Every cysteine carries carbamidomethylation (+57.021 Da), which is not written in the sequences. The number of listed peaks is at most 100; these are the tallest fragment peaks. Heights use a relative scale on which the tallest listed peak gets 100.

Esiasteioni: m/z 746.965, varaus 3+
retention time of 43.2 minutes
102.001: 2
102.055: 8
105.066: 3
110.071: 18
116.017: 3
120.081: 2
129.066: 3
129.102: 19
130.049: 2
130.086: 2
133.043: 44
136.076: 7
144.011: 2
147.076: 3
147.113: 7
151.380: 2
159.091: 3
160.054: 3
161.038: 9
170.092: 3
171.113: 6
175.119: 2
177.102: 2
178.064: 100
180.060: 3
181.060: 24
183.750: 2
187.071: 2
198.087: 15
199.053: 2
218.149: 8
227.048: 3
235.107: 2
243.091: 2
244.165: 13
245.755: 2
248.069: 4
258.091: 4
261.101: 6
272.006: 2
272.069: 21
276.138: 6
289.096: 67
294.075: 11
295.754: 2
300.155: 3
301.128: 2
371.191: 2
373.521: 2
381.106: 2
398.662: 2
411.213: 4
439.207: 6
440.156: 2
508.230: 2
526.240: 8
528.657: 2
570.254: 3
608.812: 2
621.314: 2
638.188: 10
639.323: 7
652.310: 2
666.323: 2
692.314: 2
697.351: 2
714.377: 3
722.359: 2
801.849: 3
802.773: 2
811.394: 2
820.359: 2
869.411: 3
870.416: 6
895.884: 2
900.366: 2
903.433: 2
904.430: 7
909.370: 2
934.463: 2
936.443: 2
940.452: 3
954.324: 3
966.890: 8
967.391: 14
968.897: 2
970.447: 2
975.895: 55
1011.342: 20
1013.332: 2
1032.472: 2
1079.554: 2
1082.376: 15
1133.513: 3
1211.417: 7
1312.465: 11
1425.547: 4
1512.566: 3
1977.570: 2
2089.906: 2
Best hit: CQPGFHSLTEAGCRPCSCD
Confidence: 99%
Close rivals: nothing close
Modified residues: only the fixed ones | Calculated mass: 2237.8711 Da | Share of listed intensity explained: 50% | Protein match: Laminin subunit gamma-1 (LAMC1, P11047) | Organism: Homo sapiens | Order not fixed by the main ion series: C1-Q2, P3-S7, C13-R14, P15-C16, C18-D19
Fragment assignments: 289.096 (b2+), 975.895 (y17++), 133.043 (a1+), 272.069 (b2-NH3+), 1011.342 (y8+), 110.071 (H immonium), 1082.376 (y9+), 967.391 (y17-H2O++ 13C), 1312.465 (y11+), 294.075 (y2+), 638.188 (y5+), 966.890 (y17-H2O++), 526.240 (int PGFHS), 102.055 (E immonium), 639.323 (int PGFHSL), 1211.417 (y10+), 439.207 (int PGFH), 261.101 (a2+), 258.091 (int PC), 1425.547 (y12+), 248.069 (int CS), 954.324 (y7+), 129.066 (int AG), 570.254 (b10-H2O++), 381.106 (y3+), 398.662 (b7-H2O++), 120.081 (F immonium)

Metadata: This sample is of Homo sapiens origin. Sample conditions: method: strong cation exchange fractionation; extract: strong cation exchange peptide fraction; fraction: SCX fraction X. Fragmentation was carried out by HCD.